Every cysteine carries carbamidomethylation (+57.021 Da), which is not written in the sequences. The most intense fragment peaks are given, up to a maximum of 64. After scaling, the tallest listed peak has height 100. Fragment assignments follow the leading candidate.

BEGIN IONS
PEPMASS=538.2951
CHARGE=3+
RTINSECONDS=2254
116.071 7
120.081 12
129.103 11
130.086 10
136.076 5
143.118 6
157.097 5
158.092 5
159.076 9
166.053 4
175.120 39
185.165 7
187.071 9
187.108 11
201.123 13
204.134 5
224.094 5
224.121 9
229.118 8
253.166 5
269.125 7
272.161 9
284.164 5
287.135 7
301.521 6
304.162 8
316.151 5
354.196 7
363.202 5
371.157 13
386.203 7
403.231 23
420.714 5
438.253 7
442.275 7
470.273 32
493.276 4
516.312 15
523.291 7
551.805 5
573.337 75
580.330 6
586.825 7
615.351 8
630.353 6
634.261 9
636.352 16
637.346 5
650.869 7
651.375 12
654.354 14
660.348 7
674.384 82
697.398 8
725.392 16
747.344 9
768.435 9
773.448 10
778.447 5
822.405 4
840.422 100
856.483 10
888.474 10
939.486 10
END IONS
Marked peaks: y_1 +R (175.120); y_2 +E (304.162); y_3 +V (403.231); y_4 +L (516.312); y_5 +G (573.337); y_6 +T (674.384); y_7 +V (773.448); y_8 +D (888.474); b_4 (470.273); b_5^2+ +P (284.164); b_6 +S (654.354); b_7 +A (725.392); b_7^2+ (363.202); b_8 +D (840.422); b_8^2+ (420.714); b_9 +V (939.486); y_1-NH3 (158.092); y_2-NH3 (287.135); y_3-NH3 (386.203); b_2-NH3 (253.166); b_6-H2O (636.352); b_7-H2O^2+ (354.196); b_8-H2O (822.405); a_4 (442.275); a_7 (697.398); int. SA (159.076); int. AD (187.071); int. VT (201.123); int. VE (229.118); int. TGL (272.161); int. DVT (316.151); int. PSAD (371.157)
Candidates: {"LRAEPSADVTGLVER": "99%"}
Explained intensity: 72% | Bond coverage: 11 of 14 | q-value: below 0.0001 | Measured neutral mass: 1611.863 Da

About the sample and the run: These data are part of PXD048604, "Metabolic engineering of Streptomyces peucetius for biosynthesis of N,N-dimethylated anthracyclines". This sample is of Streptomyces peucetius subsp. caesius origin. Proteolysis: trypsin. Instrument: Q Exactive HF, HCD.